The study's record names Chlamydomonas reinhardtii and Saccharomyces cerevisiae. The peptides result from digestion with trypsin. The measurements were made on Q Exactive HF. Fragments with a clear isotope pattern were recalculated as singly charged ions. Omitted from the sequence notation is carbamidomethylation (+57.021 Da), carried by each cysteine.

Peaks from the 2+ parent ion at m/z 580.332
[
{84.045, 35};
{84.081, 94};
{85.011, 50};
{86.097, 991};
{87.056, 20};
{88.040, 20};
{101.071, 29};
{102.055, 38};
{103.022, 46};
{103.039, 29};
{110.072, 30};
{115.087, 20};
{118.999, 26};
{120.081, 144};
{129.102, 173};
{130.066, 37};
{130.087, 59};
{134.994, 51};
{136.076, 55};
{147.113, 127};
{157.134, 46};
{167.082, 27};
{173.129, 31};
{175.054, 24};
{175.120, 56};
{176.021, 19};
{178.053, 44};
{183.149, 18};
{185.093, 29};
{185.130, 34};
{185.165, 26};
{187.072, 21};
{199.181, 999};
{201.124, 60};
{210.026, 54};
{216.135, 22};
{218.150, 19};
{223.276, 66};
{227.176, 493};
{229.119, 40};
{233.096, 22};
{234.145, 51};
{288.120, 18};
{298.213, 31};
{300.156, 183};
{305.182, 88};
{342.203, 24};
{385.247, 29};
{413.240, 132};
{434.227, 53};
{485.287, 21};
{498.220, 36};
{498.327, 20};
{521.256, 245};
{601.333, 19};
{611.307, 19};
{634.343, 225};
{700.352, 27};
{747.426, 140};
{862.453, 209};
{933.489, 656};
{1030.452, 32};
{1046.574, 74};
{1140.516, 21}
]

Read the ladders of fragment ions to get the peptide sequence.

The precursor at m/z 580.332 with charge 2+ has a neutral mass of 1158.649 Da.

Take water plus a proton (19.018) as the start and read the y series from the C-terminus:
y1 147.113: +128.095 = K
y2 234.145: +87.032 = S
y3 305.182: +71.037 = A
y4 434.227: +129.045 = E
y5 521.256: +87.029 = S
y6 634.343: +113.087 = L/I
y7 747.426: +113.083 = L/I
y8 862.453: +115.027 = D
y9 933.489: +71.036 = A
y10 1046.574: +113.085 = L/I
The last y ion falls 113.08 short of MH+, which corresponds to L/I

b series (read from the N-terminus; start 1.007, a proton):
b2 227.176: +226.169 = possibly L/I + L/I
b3 298.213: +71.037 = A
b4 413.240: +115.027 = D

It matches LLADIISEASK, which is 1158.650 Da by calculation. The steps do not tell L from I, so the letters chosen there are not shown by the ladders.

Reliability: near certain
Fragment ions: y(1) (147.113), y(2) (234.145), y(3) (305.182), y(4) (434.227), y(5) (521.256), y(6) (634.343), y(7) (747.426), y(8) (862.453), y(9) (933.489), y(10) (1046.574), b(2) (227.176), b(3) (298.213), b(4) (413.240), y(1)-H2O (129.102), y(1)-NH3 (130.087), y(2)-H2O (216.135), a(2) (199.181), a(4) (385.247), internal-LA-CO (157.134), internal-IS-CO (173.129), internal-LA (185.130), internal-AD (187.072), internal-IS (201.124), internal-DI (229.119), internal-SEA (288.120), internal-LAD (300.156), internal-DII (342.203), imm E-H2O (84.045), imm K-NH3 (84.081), imm L/I (86.097), imm D (88.040), imm E (102.055)